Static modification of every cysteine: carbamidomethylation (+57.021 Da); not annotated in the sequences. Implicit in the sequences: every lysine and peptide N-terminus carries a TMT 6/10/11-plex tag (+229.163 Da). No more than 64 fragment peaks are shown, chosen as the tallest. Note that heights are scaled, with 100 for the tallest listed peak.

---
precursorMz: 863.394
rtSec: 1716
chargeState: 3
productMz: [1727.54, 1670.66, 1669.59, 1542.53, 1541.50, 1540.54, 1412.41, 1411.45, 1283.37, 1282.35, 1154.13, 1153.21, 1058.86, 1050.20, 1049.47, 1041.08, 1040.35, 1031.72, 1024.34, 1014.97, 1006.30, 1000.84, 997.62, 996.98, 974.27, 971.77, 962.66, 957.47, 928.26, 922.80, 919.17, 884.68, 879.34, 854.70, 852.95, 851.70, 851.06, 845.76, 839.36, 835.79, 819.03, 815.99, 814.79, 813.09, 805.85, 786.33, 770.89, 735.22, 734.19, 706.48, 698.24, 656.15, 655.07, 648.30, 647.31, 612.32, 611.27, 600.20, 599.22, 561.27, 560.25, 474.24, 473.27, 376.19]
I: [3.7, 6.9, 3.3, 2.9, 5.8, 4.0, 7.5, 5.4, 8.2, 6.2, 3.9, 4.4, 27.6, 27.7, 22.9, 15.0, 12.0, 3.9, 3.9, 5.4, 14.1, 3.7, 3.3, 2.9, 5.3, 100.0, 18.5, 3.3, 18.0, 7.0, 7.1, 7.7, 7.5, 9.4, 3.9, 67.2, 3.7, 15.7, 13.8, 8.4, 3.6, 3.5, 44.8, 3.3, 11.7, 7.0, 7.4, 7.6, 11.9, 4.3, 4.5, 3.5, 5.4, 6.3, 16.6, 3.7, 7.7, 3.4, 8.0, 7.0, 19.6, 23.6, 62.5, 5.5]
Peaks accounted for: y1 +K 376.19; y2 +P 473.27; y3 +S 560.25; y4 +S 647.31; y5 +S 734.19; b4 599.22; b7 +S[Phospho]EE 1024.34; b9 +EE 1282.35; b10 +E 1411.45; b11 +E 1540.54; b11(2+) 770.89; b12 +E 1669.59; b12(2+) 835.79; b14(2+) +GQ 928.26; b15(2+) +S 971.77; b16(2+) +S 1014.97; b17(2+) +S 1058.86; b12-H3PO4(2+) 786.33; b13-H3PO4(2+) 814.79; b13-H2O(2+) 854.70; b17-H2O(2+) 1049.47; y2+i 474.24; y3+i 561.27; b4+i 600.20; y4+i 648.30
Best match: AQAVS[Phospho]EEEEEEEGQSSSPK (0.99)
Modified residues: phosphorylation on S5
Chemical formula: C97[13C]8H169N24[15N]2O47P
Protein: ATP-dependent RNA helicase DDX24 (Ddx24, Q9ESV0)
Organism: Mus musculus
Neutral mass: 2587.160 Da

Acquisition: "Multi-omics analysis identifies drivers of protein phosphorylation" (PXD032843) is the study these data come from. This sample is of Mus musculus origin. Experimental condition: strain: Collaborative Cross strains (mixed in multiplex); material: liver; treatment: fasted 6 hours; extract: Fe-NTA phosphopeptide enrichment; multiplexed samples: male and female mice of 58 Collaborative Cross strains plus pooled reference. Digestion: trypsin. Which fragmentation method? CID. MS2 resolution: low (0.5 m/z tolerance).